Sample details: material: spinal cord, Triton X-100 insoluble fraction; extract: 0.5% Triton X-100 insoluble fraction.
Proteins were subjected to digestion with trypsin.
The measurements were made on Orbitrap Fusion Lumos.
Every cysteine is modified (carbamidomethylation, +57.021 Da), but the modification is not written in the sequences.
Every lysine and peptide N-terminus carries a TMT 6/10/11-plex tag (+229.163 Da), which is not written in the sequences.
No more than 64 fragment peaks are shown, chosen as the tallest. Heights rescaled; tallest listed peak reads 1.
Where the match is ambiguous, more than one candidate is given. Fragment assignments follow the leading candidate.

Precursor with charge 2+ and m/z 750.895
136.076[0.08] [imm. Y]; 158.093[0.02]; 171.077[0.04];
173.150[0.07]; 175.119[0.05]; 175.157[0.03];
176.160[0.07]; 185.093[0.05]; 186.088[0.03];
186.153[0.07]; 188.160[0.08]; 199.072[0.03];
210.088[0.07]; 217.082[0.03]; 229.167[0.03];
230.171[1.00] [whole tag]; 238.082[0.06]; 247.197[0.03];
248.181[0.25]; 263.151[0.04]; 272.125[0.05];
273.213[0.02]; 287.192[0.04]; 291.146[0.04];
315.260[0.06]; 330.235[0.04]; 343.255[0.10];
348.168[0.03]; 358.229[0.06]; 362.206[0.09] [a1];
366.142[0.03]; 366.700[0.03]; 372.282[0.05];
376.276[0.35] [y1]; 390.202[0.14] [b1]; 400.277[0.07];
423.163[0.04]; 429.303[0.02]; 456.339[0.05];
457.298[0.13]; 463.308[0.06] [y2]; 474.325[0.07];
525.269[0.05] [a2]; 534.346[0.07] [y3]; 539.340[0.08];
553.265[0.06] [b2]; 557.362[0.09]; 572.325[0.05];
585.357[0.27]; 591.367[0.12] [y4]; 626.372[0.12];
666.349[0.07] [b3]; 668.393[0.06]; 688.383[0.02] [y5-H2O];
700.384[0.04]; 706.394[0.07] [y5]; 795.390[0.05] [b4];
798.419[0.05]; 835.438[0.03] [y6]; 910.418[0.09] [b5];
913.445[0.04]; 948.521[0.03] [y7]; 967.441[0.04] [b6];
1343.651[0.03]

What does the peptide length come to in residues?
The peptide is 9 residues long.

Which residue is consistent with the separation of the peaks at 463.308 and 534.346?
The gap amounts to 71.038; the matching residue is alanine (A) at residue mass 71.037.

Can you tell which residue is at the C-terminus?
The residue is lysine (K).

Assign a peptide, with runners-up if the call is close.
CYLEDGASK
Confidence: 99%
Runners-up: nothing close

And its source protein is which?
Neuronal growth regulator 1 (Negr1, Q80Z24), residues 54 to 62.

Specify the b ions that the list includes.
b1, b2, b3, b4, b5 and b6.

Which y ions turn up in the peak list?
y1, y2, y3, y4, y5, y6 and y7.